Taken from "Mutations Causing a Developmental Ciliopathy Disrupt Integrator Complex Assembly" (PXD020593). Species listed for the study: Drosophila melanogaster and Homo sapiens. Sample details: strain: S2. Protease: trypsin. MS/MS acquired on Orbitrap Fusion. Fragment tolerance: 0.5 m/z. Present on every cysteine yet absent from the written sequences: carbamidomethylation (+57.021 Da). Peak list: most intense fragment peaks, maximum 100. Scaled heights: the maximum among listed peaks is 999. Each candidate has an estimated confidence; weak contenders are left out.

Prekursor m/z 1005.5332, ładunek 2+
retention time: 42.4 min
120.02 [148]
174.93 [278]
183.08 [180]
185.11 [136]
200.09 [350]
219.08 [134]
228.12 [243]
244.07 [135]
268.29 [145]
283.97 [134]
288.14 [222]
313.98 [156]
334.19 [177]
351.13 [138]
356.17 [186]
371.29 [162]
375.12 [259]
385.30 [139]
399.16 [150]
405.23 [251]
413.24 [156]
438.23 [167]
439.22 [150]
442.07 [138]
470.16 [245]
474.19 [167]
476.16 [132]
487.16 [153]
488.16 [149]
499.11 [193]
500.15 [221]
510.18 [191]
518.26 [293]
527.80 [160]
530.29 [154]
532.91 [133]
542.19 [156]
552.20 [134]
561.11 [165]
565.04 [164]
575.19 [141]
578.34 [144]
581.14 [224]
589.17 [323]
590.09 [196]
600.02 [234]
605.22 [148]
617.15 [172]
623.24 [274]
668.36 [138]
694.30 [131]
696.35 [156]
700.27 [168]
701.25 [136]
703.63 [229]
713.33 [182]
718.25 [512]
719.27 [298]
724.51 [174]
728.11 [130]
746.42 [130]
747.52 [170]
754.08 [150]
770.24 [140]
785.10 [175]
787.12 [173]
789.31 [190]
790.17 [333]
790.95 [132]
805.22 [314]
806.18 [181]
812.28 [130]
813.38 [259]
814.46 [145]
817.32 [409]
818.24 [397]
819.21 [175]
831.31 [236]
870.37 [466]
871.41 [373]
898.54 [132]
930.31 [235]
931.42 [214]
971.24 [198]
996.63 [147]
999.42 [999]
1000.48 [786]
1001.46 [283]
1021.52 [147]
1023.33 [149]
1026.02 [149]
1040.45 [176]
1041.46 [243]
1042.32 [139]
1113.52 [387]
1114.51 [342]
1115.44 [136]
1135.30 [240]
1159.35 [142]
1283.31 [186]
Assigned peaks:
| m/z | ion |
|---|---|
| 120.02 | immonium F |
| 200.09 | a2 |
| 228.12 | b2 |
| 375.12 | b3 |
| 474.19 | y4 |
| 476.16 | b4 |
| 770.24 | b6 |
| 813.38 | y7 |
| 814.46 | y7 isotope |
| 870.37 | y8 |
| 996.63 | precursor-18(2+) |
| 1023.33 | b9-18 |
| 1040.45 | y10 |
| 1041.46 | b9 |
| 1042.32 | b9 isotope |
First choice: NIFTYMEAAVGPLELLTK (0.90)
Monoisotopic mass: 2009.0544 Da | Error: -1.2 ppm | Protein match: SD11312p (Lsm11, Q8MRZ3) | Location: 119-136 | Species: Drosophila melanogaster | Neutral mass: 2009.052 Da | Order taken from the database: N1-I2, Y5-M6, E7-A8, P12-E14, L15-K18